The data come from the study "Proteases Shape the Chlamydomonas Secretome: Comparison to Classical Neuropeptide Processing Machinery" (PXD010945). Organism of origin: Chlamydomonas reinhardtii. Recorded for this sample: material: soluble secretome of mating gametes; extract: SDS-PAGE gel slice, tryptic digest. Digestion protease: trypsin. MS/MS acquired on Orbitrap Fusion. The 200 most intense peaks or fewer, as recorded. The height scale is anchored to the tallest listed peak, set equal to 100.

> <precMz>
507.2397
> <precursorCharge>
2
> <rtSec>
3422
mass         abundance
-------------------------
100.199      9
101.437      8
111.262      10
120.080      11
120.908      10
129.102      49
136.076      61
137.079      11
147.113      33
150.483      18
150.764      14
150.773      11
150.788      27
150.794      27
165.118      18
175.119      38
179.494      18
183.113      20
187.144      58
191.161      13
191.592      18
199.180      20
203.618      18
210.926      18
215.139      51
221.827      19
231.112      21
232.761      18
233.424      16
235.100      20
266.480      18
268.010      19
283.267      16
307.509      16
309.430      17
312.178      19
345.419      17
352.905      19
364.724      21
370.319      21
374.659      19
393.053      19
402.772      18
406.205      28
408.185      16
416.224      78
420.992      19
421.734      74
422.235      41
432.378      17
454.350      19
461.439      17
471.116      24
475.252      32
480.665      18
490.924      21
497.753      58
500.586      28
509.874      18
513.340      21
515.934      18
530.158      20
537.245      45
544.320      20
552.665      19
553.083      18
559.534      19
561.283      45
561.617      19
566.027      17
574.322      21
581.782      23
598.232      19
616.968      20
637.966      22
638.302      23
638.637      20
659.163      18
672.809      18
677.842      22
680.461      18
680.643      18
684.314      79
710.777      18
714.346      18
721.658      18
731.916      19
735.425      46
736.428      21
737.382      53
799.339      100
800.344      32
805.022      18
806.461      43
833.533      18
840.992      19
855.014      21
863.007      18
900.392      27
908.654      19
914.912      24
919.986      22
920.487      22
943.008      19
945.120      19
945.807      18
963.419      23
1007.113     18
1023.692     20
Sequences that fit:
- LTDFMSSGR - 99%
PTMs: none; Chemical formula: C42H68N12O15S; Bonds covered: 6 of 8; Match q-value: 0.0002
Peak labels: [(120.080, "immonium F"), (175.119, "y1"), (187.144, "a2"), (215.139, "b2"), (406.205, "y4"), (537.245, "y5"), (684.314, "y6"), (799.339, "y7"), (800.344, "y7 iso1"), (900.392, "y8")]